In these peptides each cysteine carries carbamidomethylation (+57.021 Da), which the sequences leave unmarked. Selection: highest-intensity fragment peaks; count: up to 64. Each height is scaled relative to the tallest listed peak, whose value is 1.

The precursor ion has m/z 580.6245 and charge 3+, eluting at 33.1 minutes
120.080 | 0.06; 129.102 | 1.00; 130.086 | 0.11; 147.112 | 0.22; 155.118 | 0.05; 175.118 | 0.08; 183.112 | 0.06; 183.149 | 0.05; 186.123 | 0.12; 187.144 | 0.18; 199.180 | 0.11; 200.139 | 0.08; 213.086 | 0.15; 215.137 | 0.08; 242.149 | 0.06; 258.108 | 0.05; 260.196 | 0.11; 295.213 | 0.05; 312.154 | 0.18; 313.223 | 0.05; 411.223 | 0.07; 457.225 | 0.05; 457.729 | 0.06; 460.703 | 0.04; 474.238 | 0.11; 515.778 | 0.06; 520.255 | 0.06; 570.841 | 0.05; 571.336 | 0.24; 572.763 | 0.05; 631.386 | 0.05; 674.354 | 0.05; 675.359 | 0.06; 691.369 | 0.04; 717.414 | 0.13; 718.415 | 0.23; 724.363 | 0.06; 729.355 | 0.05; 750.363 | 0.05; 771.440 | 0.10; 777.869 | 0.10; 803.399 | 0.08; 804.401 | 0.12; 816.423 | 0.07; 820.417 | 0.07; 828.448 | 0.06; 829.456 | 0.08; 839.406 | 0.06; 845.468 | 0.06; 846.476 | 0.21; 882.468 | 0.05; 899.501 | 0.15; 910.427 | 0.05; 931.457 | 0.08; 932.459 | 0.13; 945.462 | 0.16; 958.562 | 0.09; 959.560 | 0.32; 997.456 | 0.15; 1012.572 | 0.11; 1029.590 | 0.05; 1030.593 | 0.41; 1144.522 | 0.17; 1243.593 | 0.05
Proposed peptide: GKPDVVFSADEEYKR
Estimated confidence: fairly confident
Modifications: none; Elemental formula: C77H118N20O26; Monoisotopic mass: 1738.8526 Da; Precursor mass error: -0.5 ppm; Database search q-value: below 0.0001; Measured neutral mass: 1738.852 Da; Residues the ladder does not order: G1-K2, D4-V5, A9-D10, E11-K14
Annotated peaks: 120.080: imm. F; 175.118: y1+; 186.123: b2+; 572.763: y9++; 724.363: y5+; 729.355: y12++; 777.869: y13++; 910.427: y7+; 997.456: y8+; 1144.522: y9+; 1243.593: y10+
Further peaks fit a co-eluting peptide: KALQSLEQLK [z=2] - 147.112: y1+; 200.139: b2+; 260.196: y2+; 313.223: b3+; 717.414: y6+; 845.468: y7+; 1029.590: y9+

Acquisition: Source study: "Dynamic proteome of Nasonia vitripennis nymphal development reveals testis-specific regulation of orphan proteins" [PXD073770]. The analysed material came from Nasonia vitripennis. The peptides result from digestion with trypsin. Instrument used: Q Exactive HF.